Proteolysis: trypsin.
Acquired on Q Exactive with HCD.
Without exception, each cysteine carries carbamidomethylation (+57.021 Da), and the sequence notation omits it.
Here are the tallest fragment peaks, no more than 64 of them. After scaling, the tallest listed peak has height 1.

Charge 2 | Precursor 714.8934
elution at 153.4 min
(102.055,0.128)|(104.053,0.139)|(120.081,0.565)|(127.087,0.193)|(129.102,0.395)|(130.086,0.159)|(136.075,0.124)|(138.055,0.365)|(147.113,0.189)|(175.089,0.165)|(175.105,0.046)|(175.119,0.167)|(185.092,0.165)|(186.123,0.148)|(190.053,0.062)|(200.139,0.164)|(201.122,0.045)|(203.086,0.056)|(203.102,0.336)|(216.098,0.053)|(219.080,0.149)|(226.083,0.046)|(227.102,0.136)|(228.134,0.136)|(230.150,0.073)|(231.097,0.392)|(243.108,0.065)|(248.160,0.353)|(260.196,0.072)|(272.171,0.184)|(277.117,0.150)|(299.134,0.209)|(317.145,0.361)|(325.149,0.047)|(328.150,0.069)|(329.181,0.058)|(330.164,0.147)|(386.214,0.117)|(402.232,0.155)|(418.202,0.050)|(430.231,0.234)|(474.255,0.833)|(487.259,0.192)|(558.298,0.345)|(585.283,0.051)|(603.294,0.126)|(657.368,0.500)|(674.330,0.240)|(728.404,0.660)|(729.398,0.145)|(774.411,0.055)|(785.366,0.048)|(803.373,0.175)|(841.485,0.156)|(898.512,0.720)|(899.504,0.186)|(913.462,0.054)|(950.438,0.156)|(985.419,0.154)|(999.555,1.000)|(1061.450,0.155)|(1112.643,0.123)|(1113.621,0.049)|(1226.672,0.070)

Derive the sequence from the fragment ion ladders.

The precursor has m/z 714.8934 and charge 2+, which gives a neutral mass of 1427.772 Da.

y series read C-terminus first; origin at water plus a proton (19.018):
y1 175.119: +156.101 = R
y2 272.171: +97.052 = P
y3 386.214: +114.043 = N
y4 487.259: +101.045 = T
y5 558.298: +71.039 = A
y6 657.368: +99.070 = V
y7 728.404: +71.036 = A
y8 841.485: +113.081 = L/I
y9 898.512: +57.027 = G
y10 999.555: +101.043 = T
y11 1112.643: +113.088 = L/I
y12 1226.672: +114.029 = N
Subtract the last y ion from the whole peptide (MH+): 202.11 = a mass that would fit T + T

b ladder, read from the N-terminal end, beginning with a proton (1.007):
b2 203.102: +202.095 = possibly A + M, or T + T (order not shown)
b3 317.145: +114.043 = N
b4 430.231: +113.086 = L/I

These steps get as far as (202.095 Da)NLTGLAVATNPR, leaving the gaps open. Mass does not tell L from I, so L stands for either.

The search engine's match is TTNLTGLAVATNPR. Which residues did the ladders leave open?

202.095 = TT (calculated 202.095)
Calculated mass 1427.773 Da; observed 1427.772 Da.

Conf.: firm
Interpreted peaks: 175.11 (a2); 175.12 (y1); 185.09 (b2-H2O); 200.14 (int. NL-CO); 203.10 (b2); 216.10 (int. TN); 228.13 (int. NL); 272.17 (y2); 299.13 (b3-H2O); 317.15 (b3); 329.18 (int. TNL); 386.21 (y3); 402.23 (a4); 430.23 (b4); 487.26 (y4); 558.30 (y5); 657.37 (y6); 728.40 (y7); 841.49 (y8); 898.51 (y9); 999.56 (y10); 1112.64 (y11); 1226.67 (y12)
Apparently also in the isolation window: AM[+15.9949]NQEKDLDMFEAEPETK, charge 3, m/z 714.65; its peaks: 147.11 (y1); 219.08 (b2); 248.16 (y2); 474.26 (y4); 603.29 (y5); 674.33 (y6); 803.37 (y7); 950.44 (y8); 1061.45 (b9)